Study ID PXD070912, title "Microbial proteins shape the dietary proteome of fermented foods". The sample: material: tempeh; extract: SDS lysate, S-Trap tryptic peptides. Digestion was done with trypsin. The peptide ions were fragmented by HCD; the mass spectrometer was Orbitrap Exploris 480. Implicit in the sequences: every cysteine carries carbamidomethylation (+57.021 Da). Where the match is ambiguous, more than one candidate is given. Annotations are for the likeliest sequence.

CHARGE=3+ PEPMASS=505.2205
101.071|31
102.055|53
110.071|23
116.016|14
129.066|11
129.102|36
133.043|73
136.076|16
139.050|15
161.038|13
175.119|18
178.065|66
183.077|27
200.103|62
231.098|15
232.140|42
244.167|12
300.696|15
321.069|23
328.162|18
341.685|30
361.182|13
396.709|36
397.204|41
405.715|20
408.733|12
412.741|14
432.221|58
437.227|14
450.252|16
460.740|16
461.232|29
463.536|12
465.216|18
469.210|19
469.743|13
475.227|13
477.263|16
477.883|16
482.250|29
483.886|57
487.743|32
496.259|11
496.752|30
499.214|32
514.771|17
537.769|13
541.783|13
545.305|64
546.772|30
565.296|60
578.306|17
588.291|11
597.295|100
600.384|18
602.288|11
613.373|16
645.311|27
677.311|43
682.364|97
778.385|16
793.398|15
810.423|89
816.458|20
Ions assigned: y2 +PK 244.167 | y5 +LRS 600.384 | y5(2+) 300.696 | y7 +SE 816.458 | y7(2+) 408.733 | y8(2+) +M[+15.9949] 482.250 | y9(2+) +E 546.772 | y10(2+) +T 597.295 | y11(2+) +C 677.311 | b2 +CC 321.069 | y1-18 129.102 | y8-64(2+) 450.252 | y9-64(2+) 514.771 | y9-18(2+) 537.769 | y10-64(2+) 565.296 | y10-18(2+) 588.291 | y11-64(2+) 645.311 | a1 133.043 | prec-64(3+) 483.886 | prec-18(3+) 499.214 | Imm-E 102.055
Peptide call: CCTEM[+15.9949]SELRSPK
Posterior probability: 99%
Mods: oxidation on M5
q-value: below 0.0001
Precursor neutral mass: 1512.640 Da